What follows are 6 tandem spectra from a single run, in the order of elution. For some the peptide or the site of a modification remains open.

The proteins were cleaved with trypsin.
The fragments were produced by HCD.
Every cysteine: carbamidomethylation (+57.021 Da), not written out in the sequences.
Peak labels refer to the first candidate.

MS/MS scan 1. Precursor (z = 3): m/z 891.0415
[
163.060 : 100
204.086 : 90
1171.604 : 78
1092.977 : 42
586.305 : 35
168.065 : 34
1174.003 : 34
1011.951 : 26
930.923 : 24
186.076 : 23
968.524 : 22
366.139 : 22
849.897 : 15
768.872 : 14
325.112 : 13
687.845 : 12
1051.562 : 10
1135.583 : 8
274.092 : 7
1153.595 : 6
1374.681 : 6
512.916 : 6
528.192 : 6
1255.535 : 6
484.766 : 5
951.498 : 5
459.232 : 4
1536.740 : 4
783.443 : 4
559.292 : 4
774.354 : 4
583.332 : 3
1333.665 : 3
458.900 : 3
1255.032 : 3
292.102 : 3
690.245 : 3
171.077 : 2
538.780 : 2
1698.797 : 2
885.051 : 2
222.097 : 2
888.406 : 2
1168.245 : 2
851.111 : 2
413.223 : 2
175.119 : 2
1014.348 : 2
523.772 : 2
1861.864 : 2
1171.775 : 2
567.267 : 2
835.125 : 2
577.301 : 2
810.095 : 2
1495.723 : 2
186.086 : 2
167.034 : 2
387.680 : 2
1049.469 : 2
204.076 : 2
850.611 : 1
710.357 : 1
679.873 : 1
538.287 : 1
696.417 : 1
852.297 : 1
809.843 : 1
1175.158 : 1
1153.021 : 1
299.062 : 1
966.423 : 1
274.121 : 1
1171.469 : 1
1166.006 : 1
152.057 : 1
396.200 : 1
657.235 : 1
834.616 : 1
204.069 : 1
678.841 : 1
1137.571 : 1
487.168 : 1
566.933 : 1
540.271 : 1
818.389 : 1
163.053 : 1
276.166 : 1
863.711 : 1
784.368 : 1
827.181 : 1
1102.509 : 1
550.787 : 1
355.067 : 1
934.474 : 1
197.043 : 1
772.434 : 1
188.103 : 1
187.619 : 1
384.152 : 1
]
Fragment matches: 175.119 is y1 +R, 276.166 is y2 +T, 413.223 is y3 +H, 583.332 is y5 +GL, 696.417 is y6 +I, 783.443 is y7 +S, 186.086 is b2 +NA, 396.200 is y3-NH3, 168.065 is oxonium HexNAc-2H2O, 186.076 is oxonium HexNAc-H2O, 204.086 is oxonium HexNAc, 366.139 is oxonium HexHexNAc, 458.900 is Y2+++, 484.766 is Y0++, 512.916 is Y3+++, 528.192 is oxonium Hex2HexNAc, 566.933 is Y4+++, 586.305 is Y1++, 687.845 is Y2++, 768.872 is Y3++, 849.897 is Y4++, 930.923 is Y5++, 968.524 is Y0, 1171.604 is Y1, 1374.681 is Y2, 1536.740 is Y3, 1698.797 is Y4, 459.232 is Y2+++ 13C, 567.267 is Y4+++ 13C
Candidates:
- NASIGLHTR plus an N-glycan near 1703 Da; its composition is open 90%

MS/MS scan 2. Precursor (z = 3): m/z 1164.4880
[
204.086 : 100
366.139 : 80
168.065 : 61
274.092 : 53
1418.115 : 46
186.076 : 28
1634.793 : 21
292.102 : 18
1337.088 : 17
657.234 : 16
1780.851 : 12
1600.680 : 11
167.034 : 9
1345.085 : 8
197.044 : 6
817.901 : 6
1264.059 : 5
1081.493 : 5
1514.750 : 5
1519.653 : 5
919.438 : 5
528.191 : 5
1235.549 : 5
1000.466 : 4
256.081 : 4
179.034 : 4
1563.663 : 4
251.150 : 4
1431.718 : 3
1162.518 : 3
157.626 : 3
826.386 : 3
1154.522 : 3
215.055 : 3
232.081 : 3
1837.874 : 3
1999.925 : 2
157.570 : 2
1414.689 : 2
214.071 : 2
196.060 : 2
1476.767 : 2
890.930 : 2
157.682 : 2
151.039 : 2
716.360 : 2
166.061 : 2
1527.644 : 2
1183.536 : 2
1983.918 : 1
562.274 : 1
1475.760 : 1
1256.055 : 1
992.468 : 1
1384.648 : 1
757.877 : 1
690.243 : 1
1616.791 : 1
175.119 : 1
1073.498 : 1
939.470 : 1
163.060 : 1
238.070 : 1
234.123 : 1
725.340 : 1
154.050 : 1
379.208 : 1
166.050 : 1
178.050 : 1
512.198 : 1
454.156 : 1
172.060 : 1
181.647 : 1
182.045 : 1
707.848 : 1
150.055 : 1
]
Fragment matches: 175.119 is y1 +R, 562.274 is y4 +QVC, 725.340 is y5 +Y, 826.386 is y6 +T, 939.470 is y7 +I, 251.150 is b2 +IH, 379.208 is b3 +Q, 168.065 is oxonium HexNAc-2H2O, 186.076 is oxonium HexNAc-H2O, 204.086 is oxonium HexNAc, 274.092 is oxonium NeuAc-H2O, 292.102 is oxonium NeuAc, 366.139 is oxonium HexHexNAc, 512.198 is oxonium HexHexNAcFuc, 528.191 is oxonium Hex2HexNAc, 657.234 is oxonium HexHexNAcNeuAc, 716.360 is Y0++, 817.901 is Y1++, 890.930 is Y1+Fuc++, 919.438 is Y2++, 992.468 is Y2+Fuc++, 1000.466 is Y3++, 1081.493 is Y4++, 1162.518 is Y5++, 1431.718 is Y0, 1634.793 is Y1, 1780.851 is Y1+Fuc, 1837.874 is Y2, 1983.918 is Y2+Fuc, 1999.925 is Y3
Candidates:
- IHQN(HexNAc4Hex5Fuc1NeuAc1)ITYQVCR 90%

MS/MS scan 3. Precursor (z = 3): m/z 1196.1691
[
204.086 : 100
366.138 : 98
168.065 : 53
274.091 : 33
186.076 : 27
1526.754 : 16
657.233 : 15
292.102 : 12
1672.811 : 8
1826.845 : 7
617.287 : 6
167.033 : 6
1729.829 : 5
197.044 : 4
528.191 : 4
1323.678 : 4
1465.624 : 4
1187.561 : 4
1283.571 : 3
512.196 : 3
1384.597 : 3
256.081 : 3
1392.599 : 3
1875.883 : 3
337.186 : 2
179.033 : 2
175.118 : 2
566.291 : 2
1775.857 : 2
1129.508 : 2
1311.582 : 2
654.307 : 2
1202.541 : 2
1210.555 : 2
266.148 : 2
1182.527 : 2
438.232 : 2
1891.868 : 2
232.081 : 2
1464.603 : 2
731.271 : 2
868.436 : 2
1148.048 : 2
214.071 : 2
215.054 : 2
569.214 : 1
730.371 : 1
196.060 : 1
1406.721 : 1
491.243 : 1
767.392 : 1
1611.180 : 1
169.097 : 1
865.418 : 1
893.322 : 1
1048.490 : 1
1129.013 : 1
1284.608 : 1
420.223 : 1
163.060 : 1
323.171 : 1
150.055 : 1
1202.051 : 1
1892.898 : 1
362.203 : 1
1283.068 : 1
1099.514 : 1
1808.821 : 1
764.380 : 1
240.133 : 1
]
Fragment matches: 362.203 is y3 +NTK, 491.243 is y4 +E, 654.307 is y5 +Y, 767.392 is y6 +L, 868.436 is y7 +T, 438.232 is b4-H2O, 168.065 is oxonium HexNAc-2H2O, 186.076 is oxonium HexNAc-H2O, 204.086 is oxonium HexNAc, 274.091 is oxonium NeuAc-H2O, 292.102 is oxonium NeuAc, 366.138 is oxonium HexHexNAc, 512.196 is oxonium HexHexNAcFuc, 528.191 is oxonium Hex2HexNAc, 657.233 is oxonium HexHexNAcNeuAc, 865.418 is Y2++, 1323.678 is Y0, 1526.754 is Y1, 1672.811 is Y1+Fuc, 1729.829 is Y2, 1875.883 is Y2+Fuc, 1891.868 is Y3
Candidates:
- IVN(HexNAc5Hex5Fuc1NeuAc1)ETLYENTK 90%

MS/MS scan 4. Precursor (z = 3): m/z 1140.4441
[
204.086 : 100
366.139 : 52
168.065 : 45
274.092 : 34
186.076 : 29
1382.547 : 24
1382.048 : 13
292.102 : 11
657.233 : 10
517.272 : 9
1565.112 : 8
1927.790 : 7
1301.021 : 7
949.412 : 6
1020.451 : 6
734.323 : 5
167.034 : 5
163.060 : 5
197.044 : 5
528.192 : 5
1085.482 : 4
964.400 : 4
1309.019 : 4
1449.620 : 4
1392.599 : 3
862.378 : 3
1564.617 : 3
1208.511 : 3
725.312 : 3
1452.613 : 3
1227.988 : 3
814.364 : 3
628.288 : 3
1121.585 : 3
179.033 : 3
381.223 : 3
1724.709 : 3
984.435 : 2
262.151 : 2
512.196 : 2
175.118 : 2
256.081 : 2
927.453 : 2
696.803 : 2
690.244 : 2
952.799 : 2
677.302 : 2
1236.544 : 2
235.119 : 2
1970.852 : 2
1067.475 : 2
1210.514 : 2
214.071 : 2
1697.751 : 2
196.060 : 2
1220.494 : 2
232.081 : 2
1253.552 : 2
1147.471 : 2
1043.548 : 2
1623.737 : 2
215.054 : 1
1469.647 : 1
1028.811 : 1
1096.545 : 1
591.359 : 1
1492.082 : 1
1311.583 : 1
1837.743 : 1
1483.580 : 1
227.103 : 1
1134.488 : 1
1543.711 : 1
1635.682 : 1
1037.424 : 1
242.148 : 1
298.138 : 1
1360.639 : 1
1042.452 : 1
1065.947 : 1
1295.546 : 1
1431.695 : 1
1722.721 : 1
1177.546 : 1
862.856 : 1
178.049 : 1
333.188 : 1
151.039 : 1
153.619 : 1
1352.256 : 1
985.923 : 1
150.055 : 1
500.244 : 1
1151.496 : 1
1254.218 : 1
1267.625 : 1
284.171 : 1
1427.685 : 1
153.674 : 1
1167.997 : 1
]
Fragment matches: 284.171 is y2 +HK, 381.223 is y3 +P, 628.288 is y5 +SC, 814.364 is y6 +W, 927.453 is y7 +L, 1177.546 is y9 +SY, 168.065 is oxonium HexNAc-2H2O, 186.076 is oxonium HexNAc-H2O, 204.086 is oxonium HexNAc, 274.092 is oxonium NeuAc-H2O, 292.102 is oxonium NeuAc, 366.139 is oxonium HexHexNAc, 512.196 is oxonium HexHexNAcFuc, 528.192 is oxonium Hex2HexNAc, 657.233 is oxonium HexHexNAcNeuAc, 862.856 is Y0++, 964.400 is Y1++, 1037.424 is Y1+Fuc++, 1065.947 is Y2++, 1227.988 is Y4++, 1309.019 is Y5++, 1724.709 is Y0, 1927.790 is Y1, 235.119 is int(PH)
Candidates:
- CSGN(HexNAc3Hex4Fuc1NeuAc1)ESYLWSCPHK 90%

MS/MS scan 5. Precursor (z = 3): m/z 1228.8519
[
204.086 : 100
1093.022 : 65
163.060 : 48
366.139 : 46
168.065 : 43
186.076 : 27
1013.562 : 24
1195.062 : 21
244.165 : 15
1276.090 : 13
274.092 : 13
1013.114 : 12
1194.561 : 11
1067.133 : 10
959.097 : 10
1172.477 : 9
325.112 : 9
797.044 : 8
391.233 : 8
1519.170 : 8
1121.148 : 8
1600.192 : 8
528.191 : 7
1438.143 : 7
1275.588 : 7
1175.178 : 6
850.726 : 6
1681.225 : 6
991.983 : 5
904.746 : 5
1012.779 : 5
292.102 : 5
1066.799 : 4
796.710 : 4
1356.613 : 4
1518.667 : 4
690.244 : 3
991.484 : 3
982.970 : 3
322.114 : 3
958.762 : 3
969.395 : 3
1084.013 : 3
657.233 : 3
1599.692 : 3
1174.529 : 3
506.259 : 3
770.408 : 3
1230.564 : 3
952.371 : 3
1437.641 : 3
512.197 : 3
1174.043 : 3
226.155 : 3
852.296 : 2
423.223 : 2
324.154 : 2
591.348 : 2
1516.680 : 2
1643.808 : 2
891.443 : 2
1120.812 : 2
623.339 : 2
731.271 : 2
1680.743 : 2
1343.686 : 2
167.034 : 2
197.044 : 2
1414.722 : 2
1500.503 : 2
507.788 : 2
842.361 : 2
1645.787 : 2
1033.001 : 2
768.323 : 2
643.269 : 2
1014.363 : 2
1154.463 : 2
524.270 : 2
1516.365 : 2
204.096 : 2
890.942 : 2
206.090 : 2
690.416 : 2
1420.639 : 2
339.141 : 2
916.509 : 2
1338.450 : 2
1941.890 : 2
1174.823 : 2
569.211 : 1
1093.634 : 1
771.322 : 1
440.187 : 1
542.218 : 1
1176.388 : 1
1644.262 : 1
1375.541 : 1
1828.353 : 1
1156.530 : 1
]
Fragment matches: 244.165 is y2 +PK, 391.233 is y3 +F, 591.348 is y5 +TV, 690.416 is y6 +V, 916.509 is y8 +PE, 1013.562 is y9 +P, 1343.686 is y12 +TND, 1414.722 is y13 +A, 1643.808 is y15 +TQ, 890.942 is y16++ +H, 339.141 is b3 +SNH, 440.187 is b4 +T, 969.395 is b9, 226.155 is y2-H2O, 322.114 is b3-NH3, 952.371 is b9-NH3, 168.065 is oxonium HexNAc-2H2O, 186.076 is oxonium HexNAc-H2O, 204.086 is oxonium HexNAc, 366.139 is oxonium HexHexNAc, 528.191 is oxonium Hex2HexNAc, 796.710 is Y2+++, 850.726 is Y3+++, 904.746 is Y4+++, 958.762 is Y5+++, 991.484 is Y0++, 1093.022 is Y1++, 1194.561 is Y2++, 1275.588 is Y3++, 1356.613 is Y4++, 1437.641 is Y5++, 324.154 is int(PPE), 423.223 is int(PPEV), 524.270 is int(PPEVT), 623.339 is int(PPEVTV), 797.044 is Y2+++ 13C, 891.443 is y16++ 13C, 959.097 is Y5+++ 13C, 991.983 is Y0++ 13C, 1195.062 is Y2++ 13C, 1276.090 is Y3++ 13C, 1438.143 is Y5++ 13C
Candidates:
- SNHTQATNDPPEVTVFPK, glycosylated (about 1703 Da of glycan, composition uncertain) 90%

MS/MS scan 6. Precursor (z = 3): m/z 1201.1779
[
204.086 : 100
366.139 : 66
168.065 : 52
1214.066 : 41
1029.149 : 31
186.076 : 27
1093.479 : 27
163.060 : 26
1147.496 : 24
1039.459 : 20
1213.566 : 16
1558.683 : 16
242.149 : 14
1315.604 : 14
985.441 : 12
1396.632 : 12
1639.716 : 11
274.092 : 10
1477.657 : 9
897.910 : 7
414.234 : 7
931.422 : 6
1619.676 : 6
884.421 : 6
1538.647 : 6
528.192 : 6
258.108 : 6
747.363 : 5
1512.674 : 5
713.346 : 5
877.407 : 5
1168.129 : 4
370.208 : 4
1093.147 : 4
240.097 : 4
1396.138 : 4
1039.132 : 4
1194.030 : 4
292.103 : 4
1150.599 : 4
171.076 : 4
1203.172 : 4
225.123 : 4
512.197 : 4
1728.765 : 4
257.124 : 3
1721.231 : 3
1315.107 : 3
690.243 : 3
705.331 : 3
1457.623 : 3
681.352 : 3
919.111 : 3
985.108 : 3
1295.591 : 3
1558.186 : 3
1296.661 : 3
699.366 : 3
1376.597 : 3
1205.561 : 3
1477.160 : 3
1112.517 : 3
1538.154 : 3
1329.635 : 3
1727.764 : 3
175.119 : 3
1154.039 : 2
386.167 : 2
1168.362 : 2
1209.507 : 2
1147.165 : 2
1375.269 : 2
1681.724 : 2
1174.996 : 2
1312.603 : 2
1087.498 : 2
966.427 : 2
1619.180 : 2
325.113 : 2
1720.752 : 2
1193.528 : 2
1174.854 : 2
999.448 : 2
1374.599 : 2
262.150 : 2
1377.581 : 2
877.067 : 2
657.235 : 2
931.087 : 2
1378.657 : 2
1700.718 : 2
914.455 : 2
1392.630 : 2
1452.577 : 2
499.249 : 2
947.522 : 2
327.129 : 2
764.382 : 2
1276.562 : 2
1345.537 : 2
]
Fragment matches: no ion series assigned
Candidates: not identified